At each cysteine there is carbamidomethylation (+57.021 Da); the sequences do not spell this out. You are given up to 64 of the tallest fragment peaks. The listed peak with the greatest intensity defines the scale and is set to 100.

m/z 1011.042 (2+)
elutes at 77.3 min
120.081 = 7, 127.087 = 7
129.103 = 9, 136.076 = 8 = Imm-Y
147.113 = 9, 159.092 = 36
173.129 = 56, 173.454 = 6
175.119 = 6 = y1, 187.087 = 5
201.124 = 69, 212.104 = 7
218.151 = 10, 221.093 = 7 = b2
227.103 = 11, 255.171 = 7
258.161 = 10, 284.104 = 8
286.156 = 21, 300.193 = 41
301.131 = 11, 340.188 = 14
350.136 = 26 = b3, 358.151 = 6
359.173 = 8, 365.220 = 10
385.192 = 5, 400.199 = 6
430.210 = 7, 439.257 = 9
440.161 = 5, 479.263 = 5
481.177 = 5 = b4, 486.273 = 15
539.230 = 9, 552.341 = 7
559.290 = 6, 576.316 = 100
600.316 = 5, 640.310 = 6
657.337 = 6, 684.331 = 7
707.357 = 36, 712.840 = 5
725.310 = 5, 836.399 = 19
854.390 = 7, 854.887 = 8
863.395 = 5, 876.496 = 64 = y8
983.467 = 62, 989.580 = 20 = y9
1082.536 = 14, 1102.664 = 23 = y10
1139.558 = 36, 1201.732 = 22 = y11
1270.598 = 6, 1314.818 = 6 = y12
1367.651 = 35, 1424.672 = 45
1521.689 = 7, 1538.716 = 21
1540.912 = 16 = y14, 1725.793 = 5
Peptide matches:
#1 YGEMPEIVLLPVGSYVVR [99%]
Intensity explained: 19% | Backbone bonds with an ion: 9 of 17 | Residues the ladder does not order: Y1-G2, P5-E6, P11-V17

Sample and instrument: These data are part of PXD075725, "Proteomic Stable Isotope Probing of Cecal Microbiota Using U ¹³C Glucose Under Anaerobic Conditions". Conditions of this sample: organism: mouse cecal microbiota; treatment: 100% U-13C glucose labelling; medium: deoxygenated M9 medium with 0.3 g/L sodium thioglycolate; setting: anaerobic incubation. Protein digestion was performed with trypsin. The measurements used Orbitrap Fusion Lumos as the mass spectrometer and HCD for fragmentation.